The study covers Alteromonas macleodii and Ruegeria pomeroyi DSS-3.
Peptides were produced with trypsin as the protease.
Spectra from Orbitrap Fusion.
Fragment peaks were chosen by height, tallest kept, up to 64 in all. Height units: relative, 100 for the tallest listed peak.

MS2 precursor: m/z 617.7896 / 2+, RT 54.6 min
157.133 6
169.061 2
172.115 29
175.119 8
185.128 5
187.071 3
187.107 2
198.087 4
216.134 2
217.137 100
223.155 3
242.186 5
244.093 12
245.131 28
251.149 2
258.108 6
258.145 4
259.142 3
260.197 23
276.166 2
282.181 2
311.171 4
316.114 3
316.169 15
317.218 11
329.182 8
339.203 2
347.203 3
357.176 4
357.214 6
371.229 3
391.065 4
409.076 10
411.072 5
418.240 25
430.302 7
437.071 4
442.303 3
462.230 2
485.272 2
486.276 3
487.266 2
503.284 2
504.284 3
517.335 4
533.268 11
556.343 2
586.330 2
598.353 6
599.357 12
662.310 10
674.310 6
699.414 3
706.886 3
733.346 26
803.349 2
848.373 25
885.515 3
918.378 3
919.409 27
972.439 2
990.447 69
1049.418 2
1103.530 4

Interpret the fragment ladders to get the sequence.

Precursor record: m/z 617.7896 | charge 2+ | neutral mass 1233.565 Da.

From a start of water plus a proton (19.018), the y ions read from the C-terminal end:
y1 175.119: +156.101 = R
y2 276.166: +101.047 = T
y3 347.203: +71.037 = A
y4 418.240: +71.037 = A
y5 533.268: +115.028 = D
y6 662.310: +129.042 = E
y7 733.346: +71.036 = A
y8 848.373: +115.027 = D
y9 919.409: +71.036 = A
y10 990.447: +71.038 = A
y11 1103.530: +113.083 = L/I
What remains between the final y ion and the whole peptide (MH+)? 131.04 = M

From the N-terminus, the b series, with one proton (1.007) as its origin:
b2 245.131: +244.124 = a gap that may be F + P, or L/I + M (this step gives no order)
b3 316.169: +71.038 = A

Match: MIAADAEDAATR, calculated mass 1233.566 Da. The steps do not tell L from I, so the letters chosen there are not shown by the ladders.

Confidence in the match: high
Ion assignments: {"157.133": "internal-IA-CO", "175.119": "y1", "185.128": "internal-IA", "187.071": "internal-AD", "217.137": "a2", "245.131": "b2", "258.108": "internal-AAD", "259.142": "y2-NH3", "276.166": "y2", "316.114": "internal-DAE", "316.169": "b3", "347.203": "y3", "418.240": "y4", "533.268": "y5", "662.310": "y6", "733.346": "y7", "848.373": "y8", "919.409": "y9", "972.439": "y10-H2O", "990.447": "y10", "1103.530": "y11"}